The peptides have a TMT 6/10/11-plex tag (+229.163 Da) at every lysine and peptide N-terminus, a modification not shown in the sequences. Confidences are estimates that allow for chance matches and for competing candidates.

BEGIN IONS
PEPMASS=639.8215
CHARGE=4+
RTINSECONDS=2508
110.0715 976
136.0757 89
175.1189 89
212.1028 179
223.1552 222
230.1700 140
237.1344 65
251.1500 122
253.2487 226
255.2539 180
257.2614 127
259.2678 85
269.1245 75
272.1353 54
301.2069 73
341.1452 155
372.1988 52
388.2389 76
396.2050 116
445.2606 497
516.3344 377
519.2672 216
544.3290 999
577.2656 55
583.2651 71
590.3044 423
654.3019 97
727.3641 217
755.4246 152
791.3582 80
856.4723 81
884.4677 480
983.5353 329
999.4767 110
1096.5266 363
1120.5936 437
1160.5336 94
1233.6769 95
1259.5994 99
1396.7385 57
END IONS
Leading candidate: ASGVPNEVHIYPGNTHAFM[Oxidation]NR
Confidence: firm, 99%
Modifications: oxidation on M19; Calculated monoisotopic mass: 2555.2542 Da; Error: +1.0 ppm; Matched intensity: 89%; Bond coverage: 14 of 20; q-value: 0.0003; Protein match: Dienelactone hydrolase domain-containing protein (KIW84_075466, A0A9D4VWR4); Protein positions: 216-236; Neutral mass: 2555.257 Da
Peak labels: b4 = 544.3290; imm H = 110.0715; b3 = 445.2606; b7 = 884.4677; b9 = 1120.5936; y5-64 = 590.3044; a4 = 516.3344; y10-64 = 1096.5266; b8 = 983.5353; internal HI-28 = 223.1552; y6-64 = 727.3641; y4-64 = 519.2672; internal PN = 212.1028; internal PNE = 341.1452; b6 = 755.4246; intact tag = 230.1700; internal HI = 251.1500; y9-64 = 999.4767; y5 = 654.3019; b10 = 1233.6769; y10 = 1160.5336; imm Y = 136.0757; y1 = 175.1189; a7 = 856.4723; y6 = 791.3582; b2 = 388.2389; internal PGN = 269.1245; b1 = 301.2069; y4 = 583.2651; internal VH = 237.1344; b11 = 1396.7385; y2-17 = 272.1353; y3-64 = 372.1988

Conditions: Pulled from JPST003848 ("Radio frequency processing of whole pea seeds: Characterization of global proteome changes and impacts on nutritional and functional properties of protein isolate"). The specimen is from Lathyrus oleraceus subsp. oleraceus. Digestion: trypsin. Acquisition instrument: Q Exactive.